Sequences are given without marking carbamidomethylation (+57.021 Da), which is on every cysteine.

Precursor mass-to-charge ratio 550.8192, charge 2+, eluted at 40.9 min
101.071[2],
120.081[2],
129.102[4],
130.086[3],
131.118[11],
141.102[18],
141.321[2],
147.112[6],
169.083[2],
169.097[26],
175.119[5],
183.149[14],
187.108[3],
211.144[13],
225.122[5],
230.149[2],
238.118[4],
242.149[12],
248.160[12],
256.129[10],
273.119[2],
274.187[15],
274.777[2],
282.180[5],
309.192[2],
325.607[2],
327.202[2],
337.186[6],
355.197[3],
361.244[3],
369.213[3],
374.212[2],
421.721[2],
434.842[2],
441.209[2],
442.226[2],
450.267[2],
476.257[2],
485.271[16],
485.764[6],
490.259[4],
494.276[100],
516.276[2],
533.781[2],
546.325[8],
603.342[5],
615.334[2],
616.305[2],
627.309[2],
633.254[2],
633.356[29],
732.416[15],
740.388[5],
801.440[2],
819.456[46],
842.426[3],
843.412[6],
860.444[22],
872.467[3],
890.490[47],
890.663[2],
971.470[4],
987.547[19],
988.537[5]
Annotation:
101.071	Imm-Q
129.102	y1-H2O
130.086	y1-NH3
141.102	internal PA-CO
147.112	y1
169.097	internal PA
183.149	a2
187.108	internal SV
211.144	b2
230.149	y2-H2O
238.118	internal PAS-H2O
242.149	internal QI
248.160	y2
256.129	internal PAS
273.119	internal SGQ
282.180	b3
355.197	internal PASV
361.244	y3
369.213	b4
442.226	internal PASVS
450.267	b5-H2O
485.271	y10-H2O^2
485.764	y10-NH3^2
494.276	y10^2
546.325	y5
633.356	y6
732.416	y7
740.388	b8
801.440	y8-H2O
819.456	y8
890.490	y9
987.547	y10
Proposed sequence: IPASVSGQITK [0.99]
Mods: none; Calculated mass: 1099.6237 Da; Matched intensity: 77%; Bonds covered: 9 of 10; Protein match: AIG1-type G domain-containing protein (AXG93_3296s1110, A0A176WM66); Protein positions: 1348-1358; Protein's organism: Marchantia polymorpha; Measured neutral mass: 1099.624 Da; Stretches of unproven order: G7-Q8

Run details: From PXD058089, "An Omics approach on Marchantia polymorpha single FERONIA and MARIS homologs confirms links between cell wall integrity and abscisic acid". The origin of the sample is Marchantia polymorpha. Experimental condition: run type: fraction series; material: thallus with rhizoids; pooled conditions: Tak-1, Tak-2, Mpfer-1, Mpmri-1; extract: strong cation exchange fractionation; fraction: SCX fraction 5. Proteolytic enzyme: trypsin. Data were collected with HCD fragmentation on Q Exactive Plus.